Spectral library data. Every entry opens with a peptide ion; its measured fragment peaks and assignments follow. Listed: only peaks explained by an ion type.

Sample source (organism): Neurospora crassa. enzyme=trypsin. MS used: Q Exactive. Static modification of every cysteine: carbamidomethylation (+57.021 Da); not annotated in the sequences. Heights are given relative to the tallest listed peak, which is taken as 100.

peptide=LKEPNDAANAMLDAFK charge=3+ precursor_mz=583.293
102.055 15 immonium E
104.053 21 immonium M
120.081 100 immonium F
129.102 95 y1-H2O
130.086 19 y1-NH3
147.113 34 y1
242.186 12 b2
294.181 26 y2
300.154 15 internal LDA
327.129 17 internal PND
360.157 8 internal MLD
365.219 27 y3
371.231 13 b3
398.166 8 internal PNDA
431.195 7 internal AMLD
480.246 23 y4
593.329 37 y5
697.347 11 b6
724.370 28 y6
768.393 8 b7
795.404 18 y7
909.451 13 y8
Estimated confidence: almost certain